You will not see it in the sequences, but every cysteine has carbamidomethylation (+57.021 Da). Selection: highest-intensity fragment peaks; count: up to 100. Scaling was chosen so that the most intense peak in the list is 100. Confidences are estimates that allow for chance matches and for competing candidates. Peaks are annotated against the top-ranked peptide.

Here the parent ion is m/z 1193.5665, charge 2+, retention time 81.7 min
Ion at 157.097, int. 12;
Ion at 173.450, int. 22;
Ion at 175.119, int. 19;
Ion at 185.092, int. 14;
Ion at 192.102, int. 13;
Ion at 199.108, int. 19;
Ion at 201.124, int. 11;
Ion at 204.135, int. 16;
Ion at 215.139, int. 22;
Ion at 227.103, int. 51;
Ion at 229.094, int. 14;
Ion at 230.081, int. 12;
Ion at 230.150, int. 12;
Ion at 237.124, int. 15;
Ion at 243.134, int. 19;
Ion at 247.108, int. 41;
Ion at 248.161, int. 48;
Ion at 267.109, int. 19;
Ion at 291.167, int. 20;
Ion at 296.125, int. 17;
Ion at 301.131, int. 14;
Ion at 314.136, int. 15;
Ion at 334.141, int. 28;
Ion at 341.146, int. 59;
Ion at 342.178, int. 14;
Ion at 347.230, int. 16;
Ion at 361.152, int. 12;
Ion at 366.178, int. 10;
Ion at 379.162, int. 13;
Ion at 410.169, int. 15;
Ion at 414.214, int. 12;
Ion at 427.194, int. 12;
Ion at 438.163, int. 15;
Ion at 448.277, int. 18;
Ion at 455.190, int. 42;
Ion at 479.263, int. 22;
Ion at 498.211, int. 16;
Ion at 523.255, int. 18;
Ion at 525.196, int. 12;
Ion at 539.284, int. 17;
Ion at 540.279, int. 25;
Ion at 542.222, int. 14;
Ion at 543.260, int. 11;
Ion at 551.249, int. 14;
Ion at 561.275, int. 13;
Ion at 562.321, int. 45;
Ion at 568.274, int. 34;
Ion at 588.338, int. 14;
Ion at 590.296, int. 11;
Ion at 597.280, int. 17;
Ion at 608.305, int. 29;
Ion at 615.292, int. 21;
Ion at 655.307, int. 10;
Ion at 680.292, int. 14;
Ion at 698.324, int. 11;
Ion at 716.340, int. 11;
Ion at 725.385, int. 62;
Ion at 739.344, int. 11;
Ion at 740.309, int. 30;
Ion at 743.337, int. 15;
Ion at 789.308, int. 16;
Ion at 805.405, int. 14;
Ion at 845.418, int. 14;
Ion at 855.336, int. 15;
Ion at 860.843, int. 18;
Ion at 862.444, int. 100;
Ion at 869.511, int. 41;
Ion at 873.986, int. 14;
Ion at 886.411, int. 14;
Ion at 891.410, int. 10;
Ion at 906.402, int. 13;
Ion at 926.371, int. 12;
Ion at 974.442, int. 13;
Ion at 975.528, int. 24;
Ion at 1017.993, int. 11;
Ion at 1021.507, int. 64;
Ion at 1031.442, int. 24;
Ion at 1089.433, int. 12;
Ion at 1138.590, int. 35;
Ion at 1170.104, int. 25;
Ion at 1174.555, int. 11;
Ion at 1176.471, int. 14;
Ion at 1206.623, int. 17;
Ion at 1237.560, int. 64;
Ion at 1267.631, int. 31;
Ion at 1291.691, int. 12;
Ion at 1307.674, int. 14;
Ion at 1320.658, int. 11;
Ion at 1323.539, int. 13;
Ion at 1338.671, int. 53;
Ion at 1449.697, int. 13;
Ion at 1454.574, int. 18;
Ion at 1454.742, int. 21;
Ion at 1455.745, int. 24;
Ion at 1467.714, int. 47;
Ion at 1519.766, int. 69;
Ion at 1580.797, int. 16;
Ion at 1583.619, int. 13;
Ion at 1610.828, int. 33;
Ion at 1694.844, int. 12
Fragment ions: 248.161 -> y2; 347.230 -> y3; 448.277 -> y4; 562.321 -> y5; 725.385 -> y6; 862.444 -> y7; 975.528 -> y8; 1138.590 -> y9; 1267.631 -> y10; 1338.671 -> y11; 1467.714 -> y12; 1580.797 -> y13; 1694.844 -> y14; 1017.993 -> y17^2+; 230.150 -> y2-H2O; 845.418 -> y7-NH3; 1320.658 -> y11-H2O; 1449.697 -> y12-H2O; 247.108 -> b2-H2O; 334.141 -> b3-H2O; 789.308 -> b7-NH3; 1031.442 -> b9-NH3; 237.124 -> a2; 296.125 -> int. SPE-H2O; 314.136 -> int. SPE; 341.146 -> int. PEN; 342.178 -> int. NNL; 361.152 -> int. YNT-H2O; 379.162 -> int. YNT; 414.214 -> int. YIH; 455.190 -> int. PENN; 543.260 -> int. EYIH; 568.274 -> int. PENNL
Assignment: YTSPENNLEAEYIHYNTVTK
Reliability: 99%
Competing matches: none
PTMs: none
Chemical formula: C106H156N26O37
Calculated monoisotopic mass: 2385.1125 Da
Error: +2.5 ppm
Bond coverage: 14 of 19
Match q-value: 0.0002
Protein: Organic solvent tolerance-like N-terminal domain-containing protein (HMPREF0397_0632, D5RBP7)
Location: 363-382
Residues the ladder does not order: Y1-S3, P4-N6, T19-K20

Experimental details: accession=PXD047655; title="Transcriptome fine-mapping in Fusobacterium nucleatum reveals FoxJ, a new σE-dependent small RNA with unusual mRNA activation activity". The material is from Fusobacterium nucleatum subsp. nucleatum ATCC 23726. Sample details: strain: ATCC 23726; material: cells; genome: NZ_CP028109.1. Protein digestion was performed with trypsin. MS/MS on Orbitrap Fusion, fragmentation by HCD.